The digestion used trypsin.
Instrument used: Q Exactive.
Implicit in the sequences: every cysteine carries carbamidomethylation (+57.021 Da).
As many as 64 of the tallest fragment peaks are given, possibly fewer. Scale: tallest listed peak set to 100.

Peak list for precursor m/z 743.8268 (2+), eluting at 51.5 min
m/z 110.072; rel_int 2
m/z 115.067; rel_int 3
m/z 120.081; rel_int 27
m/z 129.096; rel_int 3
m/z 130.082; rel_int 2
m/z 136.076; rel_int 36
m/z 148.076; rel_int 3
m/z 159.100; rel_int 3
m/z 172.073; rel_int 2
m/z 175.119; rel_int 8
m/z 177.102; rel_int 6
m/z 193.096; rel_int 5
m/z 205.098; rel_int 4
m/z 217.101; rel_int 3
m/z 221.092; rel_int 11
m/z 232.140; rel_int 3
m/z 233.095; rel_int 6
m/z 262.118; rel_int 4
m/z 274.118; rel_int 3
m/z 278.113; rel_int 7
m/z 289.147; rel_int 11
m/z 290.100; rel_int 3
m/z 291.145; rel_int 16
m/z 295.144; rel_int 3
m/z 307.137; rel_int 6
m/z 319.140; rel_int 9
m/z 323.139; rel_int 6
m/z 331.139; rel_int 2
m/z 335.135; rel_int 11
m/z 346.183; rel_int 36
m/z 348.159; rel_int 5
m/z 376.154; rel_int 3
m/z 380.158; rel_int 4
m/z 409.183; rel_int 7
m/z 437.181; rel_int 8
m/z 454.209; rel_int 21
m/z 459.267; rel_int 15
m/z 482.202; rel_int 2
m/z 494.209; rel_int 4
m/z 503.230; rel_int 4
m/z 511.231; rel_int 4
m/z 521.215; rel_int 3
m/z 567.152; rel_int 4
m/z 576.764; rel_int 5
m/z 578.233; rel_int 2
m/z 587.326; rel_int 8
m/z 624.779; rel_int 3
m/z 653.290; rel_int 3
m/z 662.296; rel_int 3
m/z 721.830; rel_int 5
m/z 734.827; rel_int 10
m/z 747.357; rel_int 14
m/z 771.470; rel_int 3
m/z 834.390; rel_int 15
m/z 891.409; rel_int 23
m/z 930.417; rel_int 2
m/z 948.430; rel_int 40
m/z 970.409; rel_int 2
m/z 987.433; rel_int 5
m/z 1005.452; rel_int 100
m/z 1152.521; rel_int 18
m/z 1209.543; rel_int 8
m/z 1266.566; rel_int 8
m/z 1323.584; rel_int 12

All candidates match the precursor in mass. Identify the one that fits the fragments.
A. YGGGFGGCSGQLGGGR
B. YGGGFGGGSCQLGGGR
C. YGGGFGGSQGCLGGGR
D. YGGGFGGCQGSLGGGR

Answer: B (YGGGFGGGSCQLGGGR).

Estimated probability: 0.99
Ions assigned:
m/z 120.081: imm. F
m/z 136.076: imm. Y
m/z 172.073: internal GGG
m/z 175.119: y1
m/z 177.102: internal GF-CO
m/z 193.096: a2
m/z 205.098: internal GF
m/z 221.092: b2
m/z 232.140: y2
m/z 262.118: internal GGF
m/z 278.113: b3
m/z 307.137: a4
m/z 319.140: internal GGGF
m/z 335.135: b4
m/z 346.183: y4
m/z 409.183: y8-NH3^2
m/z 454.209: a5
m/z 459.267: y5
m/z 482.202: b5
m/z 503.230: y11^2
m/z 521.215: b6-H2O
m/z 576.764: y12^2
m/z 578.233: b7-H2O
m/z 587.326: y6
m/z 624.779: y14-H2O^2
m/z 653.290: y15-H2O^2
m/z 662.296: y15^2
m/z 734.827: precursor-H2O^2
m/z 747.357: y7
m/z 834.390: y8
m/z 891.409: y9
m/z 930.417: y10-H2O
m/z 948.430: y10
m/z 987.433: y11-H2O
m/z 1005.452: y11
m/z 1152.521: y12
m/z 1209.543: y13
m/z 1266.566: y14
m/z 1323.584: y15